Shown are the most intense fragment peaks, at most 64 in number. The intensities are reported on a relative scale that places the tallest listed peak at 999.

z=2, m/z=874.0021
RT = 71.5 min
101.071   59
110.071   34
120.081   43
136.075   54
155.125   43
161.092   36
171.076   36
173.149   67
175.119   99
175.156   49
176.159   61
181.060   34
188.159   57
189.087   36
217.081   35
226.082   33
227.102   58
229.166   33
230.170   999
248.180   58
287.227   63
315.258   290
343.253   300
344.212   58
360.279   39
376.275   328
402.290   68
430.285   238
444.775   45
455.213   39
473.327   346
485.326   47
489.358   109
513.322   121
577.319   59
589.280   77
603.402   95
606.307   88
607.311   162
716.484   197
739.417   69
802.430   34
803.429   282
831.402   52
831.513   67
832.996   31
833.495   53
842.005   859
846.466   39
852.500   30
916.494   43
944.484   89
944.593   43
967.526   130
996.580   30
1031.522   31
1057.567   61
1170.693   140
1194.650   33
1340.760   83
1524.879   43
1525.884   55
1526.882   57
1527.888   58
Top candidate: (+229.16)-ISM(+15.99)PEIDLNLK(+229.16) [99%]
Modified residues: a TMT 6/10/11-plex tag on the N-terminus, oxidation on M3 and a TMT 6/10/11-plex tag on K11 | Precursor error: -6.1 ppm | Matched intensity: 62% | Cleavages seen: 9 of 10 | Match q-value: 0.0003 | Species: Mus musculus | Neutral mass: 1745.990 Da
Peaks accounted for: 230.17 whole tag; 315.26 a1; 343.25 b1; 376.28 y1; 402.29 a2; 430.29 b2; 455.21 internal PEID; 489.36 y2; 513.32 b3-CH4SO; 577.32 b3; 603.40 y3; 716.48 y4; 739.42 b5-CH4SO; 831.51 y5; 842.01 precursor-CH4SO++; 852.50 b6-CH4SO; 916.49 b6; 944.59 y6; 967.53 b7-CH4SO; 1031.52 b7; 1170.69 y8; 1194.65 b9-CH4SO; 1340.76 y10-CH4SO

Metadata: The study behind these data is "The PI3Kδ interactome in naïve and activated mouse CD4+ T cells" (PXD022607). The analysed material came from Mus musculus. Recorded for this sample: material: CD4+ T cell blasts; extract: streptavidin affinity purification; mixed: p110δ-AviTag vs control pull-down, unstimulated vs TCR-stimulated. The peptides come from proteins digested with trypsin. Setup: Q Exactive Plus, HCD.